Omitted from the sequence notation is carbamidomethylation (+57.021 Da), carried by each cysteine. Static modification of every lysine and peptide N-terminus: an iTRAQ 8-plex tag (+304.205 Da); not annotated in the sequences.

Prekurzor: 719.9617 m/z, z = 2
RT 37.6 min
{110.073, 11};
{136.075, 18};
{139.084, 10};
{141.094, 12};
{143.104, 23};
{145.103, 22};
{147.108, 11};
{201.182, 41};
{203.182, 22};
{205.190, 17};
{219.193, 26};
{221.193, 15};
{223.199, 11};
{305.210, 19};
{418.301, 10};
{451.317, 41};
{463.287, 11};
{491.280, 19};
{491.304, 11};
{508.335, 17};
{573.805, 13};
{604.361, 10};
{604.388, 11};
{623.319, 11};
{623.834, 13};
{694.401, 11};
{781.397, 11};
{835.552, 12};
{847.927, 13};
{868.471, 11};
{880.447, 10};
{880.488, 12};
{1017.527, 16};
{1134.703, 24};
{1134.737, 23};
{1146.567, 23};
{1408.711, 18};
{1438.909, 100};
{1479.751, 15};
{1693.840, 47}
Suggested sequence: DAISLAIK
How sure: 0.90
Modifications: only the fixed ones; Precursor error: +5.0 ppm; Matched intensity: 28%; Source protein: Amyloid beta precursor protein binding family A member 1 (APBA1, A0ABI7ZPB8); Observed mass: 1437.909 Da; Order not shown by the fragments: D1-A2, S4-I7
What each peak is: 305.210 whole tag | 451.317 y1 | 463.287 a2 | 491.280 b2 | 604.361 b3 | 835.552 y5 | 1438.909 p
Probably mixed in: AEFEVHEVYAVDVLVSSGEGK (4+, m/z 718.88): 694.401 y4 | 868.471 y6 | 1017.527 b6 | 1146.567 b7 | 1408.711 b9 | 1479.751 b10 | 1693.840 b12

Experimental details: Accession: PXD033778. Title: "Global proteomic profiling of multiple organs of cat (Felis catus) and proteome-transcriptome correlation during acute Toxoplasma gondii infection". The sample derives from Felis catus. The sample: time: 7 days post-infection. Proteins were cut into peptides with trypsin. MS instrument: TripleTOF 5600.